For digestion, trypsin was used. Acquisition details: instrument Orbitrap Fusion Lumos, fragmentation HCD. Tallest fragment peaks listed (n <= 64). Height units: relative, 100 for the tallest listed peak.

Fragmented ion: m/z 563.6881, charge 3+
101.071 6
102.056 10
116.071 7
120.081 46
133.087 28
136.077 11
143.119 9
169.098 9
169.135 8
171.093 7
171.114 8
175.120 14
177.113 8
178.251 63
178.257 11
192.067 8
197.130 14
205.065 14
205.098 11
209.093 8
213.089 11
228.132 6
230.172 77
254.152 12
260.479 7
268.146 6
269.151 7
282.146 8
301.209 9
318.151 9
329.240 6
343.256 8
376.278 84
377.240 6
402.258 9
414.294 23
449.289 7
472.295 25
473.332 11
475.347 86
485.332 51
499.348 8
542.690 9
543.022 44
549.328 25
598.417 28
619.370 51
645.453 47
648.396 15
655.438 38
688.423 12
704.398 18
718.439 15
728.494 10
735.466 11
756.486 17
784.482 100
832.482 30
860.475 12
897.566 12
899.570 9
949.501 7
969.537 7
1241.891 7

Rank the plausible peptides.
[+229.1629]-ALALGEIM[+15.9949]GLVK[+229.1629]
How sure: very high, 99%

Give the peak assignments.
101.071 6 ?
102.056 10 immonium E
116.071 7 ?
120.081 46 ?
133.087 28 ?
136.077 11 ?
143.119 9 ?
169.098 9 ?
169.135 8 ?
171.093 7 ?
171.114 8 ?
175.120 14 ?
177.113 8 ?
178.251 63 ?
178.257 11 ?
192.067 8 ?
197.130 14 ?
205.065 14 ?
205.098 11 ?
209.093 8 ?
213.089 11 ?
228.132 6 ?
230.172 77 intact tag
254.152 12 ?
260.479 7 ?
268.146 6 ?
269.151 7 ?
282.146 8 ?
301.209 9 b1
318.151 9 internal-IM[+15.9949]G
329.240 6 ?
343.256 8 ?
376.278 84 y1
377.240 6 ?
402.258 9 ?
414.294 23 b2
449.289 7 ?
472.295 25 ?
473.332 11 ?
475.347 86 y2
485.332 51 b3
499.348 8 ?
542.690 9 ?
543.022 44 ?
549.328 25 ?
598.417 28 b4
619.370 51 ?
645.453 47 y4
648.396 15 ?
655.438 38 b5
688.423 12 ?
704.398 18 ?
718.439 15 ?
728.494 10 y5-CH4SO
735.466 11 ?
756.486 17 a6
784.482 100 b6
832.482 30 ?
860.475 12 ?
897.566 12 b7
899.570 9 ?
949.501 7 ?
969.537 7 ?
1241.891 7 ?

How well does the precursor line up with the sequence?
That is an error of +6.7 ppm, since the calculated m/z is 563.6843.

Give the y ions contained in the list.
y1, y2 and y4.

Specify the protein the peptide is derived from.
Dihydrolipoyl dehydrogenase (Dhaf_4074, B8FT67), residues 382 to 393.